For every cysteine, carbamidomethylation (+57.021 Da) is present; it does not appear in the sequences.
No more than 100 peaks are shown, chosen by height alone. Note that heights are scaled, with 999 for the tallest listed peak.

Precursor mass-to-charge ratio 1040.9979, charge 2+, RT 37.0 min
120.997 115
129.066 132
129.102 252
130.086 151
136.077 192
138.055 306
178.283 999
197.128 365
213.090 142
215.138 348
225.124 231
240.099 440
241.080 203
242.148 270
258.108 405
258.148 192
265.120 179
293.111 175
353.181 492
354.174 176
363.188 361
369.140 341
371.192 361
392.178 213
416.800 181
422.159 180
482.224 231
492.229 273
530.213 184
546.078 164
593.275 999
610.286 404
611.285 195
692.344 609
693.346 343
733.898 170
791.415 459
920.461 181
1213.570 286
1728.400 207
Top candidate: ELQQELQEYEVVTESEK (high, 85%); another sequence or form (very low, 15%)
Modified residues: none | Theoretical neutral mass: 2079.9848 Da | Precursor error: -1.7 ppm | Share of listed intensity explained: 67% | Source protein: Synapse-associated protein 1 (SYAP1, Q96A49) | Location: 319-335 | Organism: Homo sapiens | Order taken from the database: E1-Q3, Q4-Y9, S15-K17
Assignments: 129.10 y1-H2O; 130.09 y1-NH3; 136.08 Y immonium; 215.14 a2; 225.12 b2-H2O; 240.10 internal-QE-H2O; 242.15 internal-LQ; 258.11 internal-QE; 258.15 y2-H2O; 265.12 internal-EY-CO; 293.11 internal-EY; 353.18 b3-H2O; 363.19 y3; 371.19 b3; 392.18 internal-YEV; 422.16 internal-EYE; 482.22 b4-NH3; 492.23 y4; 593.28 y5; 610.29 b5-H2O; 611.29 b5-H2O+i; 692.34 y6; 693.35 y6+i; 791.42 y7; 920.46 y8

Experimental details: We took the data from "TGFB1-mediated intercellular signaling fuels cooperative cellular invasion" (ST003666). The sample analysed here came from Homo sapiens. Sample conditions: material: conditioned medium; strain: follower subpopulation. The sample was digested using trypsin. Spectra were acquired by HCD fragmentation; the instrument was Thermo Orbitrap Fusion Lumos Tribrid.